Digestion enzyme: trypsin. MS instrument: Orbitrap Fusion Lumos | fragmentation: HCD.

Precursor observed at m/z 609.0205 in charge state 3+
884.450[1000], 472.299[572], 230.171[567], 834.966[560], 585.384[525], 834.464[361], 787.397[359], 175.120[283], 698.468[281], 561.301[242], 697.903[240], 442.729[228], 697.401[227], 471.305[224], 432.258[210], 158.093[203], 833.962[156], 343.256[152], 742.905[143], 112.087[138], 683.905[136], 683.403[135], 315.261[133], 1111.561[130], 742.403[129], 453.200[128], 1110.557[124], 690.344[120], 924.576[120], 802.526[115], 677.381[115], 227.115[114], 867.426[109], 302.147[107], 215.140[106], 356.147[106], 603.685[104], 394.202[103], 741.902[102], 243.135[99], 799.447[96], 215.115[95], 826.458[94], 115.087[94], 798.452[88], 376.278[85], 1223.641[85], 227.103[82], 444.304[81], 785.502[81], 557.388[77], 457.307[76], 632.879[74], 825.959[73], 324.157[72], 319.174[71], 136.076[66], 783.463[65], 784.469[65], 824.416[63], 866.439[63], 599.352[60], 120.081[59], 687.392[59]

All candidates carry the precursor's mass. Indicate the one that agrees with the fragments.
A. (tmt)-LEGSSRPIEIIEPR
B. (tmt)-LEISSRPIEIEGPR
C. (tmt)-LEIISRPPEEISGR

C; (tmt)-LEIISRPPEEISGR. How many b and y ions does each candidate match? 6 for A, 7 for B and 19 for C.

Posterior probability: 0.99
Explained peaks: 175.12 (y1+ +R) | 319.17 (y3+ +SG) | 432.26 (y4+ +I) | 561.30 (y5+ +E) | 690.34 (y6+ +E) | 787.40 (y7+ +P) | 394.20 (y7++) | 884.45 (y8+ +P) | 442.73 (y8++) | 677.38 (y12++) | 741.90 (y13++ +E) | 343.26 (b1+ +(tmt)-L) | 472.30 (b2+ +E) | 585.38 (b3+ +I) | 698.47 (b4+ +I) | 785.50 (b5+ +S) | 471.31 (b6++ +R) | 632.88 (b9++ +PPE) | 697.40 (b10++ +E) | 158.09 (y1-NH3+) | 215.12 (y2-NH3+) | 302.15 (y3-NH3+) | 866.44 (y8-H2O+) | 867.43 (y8-NH3+) | 1110.56 (y10-NH3+) | 1223.64 (y11-NH3+) | 924.58 (b6-NH3+) | 315.26 (a1+) | 444.30 (a2+) | 557.39 (a3+) | 215.14 (internal-EI-CO) | 227.10 (internal-PE) | 243.14 (internal-EI) | 324.16 (internal-PPE) | 356.15 (internal-PEE) | 453.20 (internal-PPEE) | 112.09 (R-NH3 immonium) | 230.17 (tag ion) | 697.90 (b10++ iso1) | 742.40 (y13++ iso1) | 742.91 (y13++ iso2) | 1111.56 (y10-NH3+ iso1)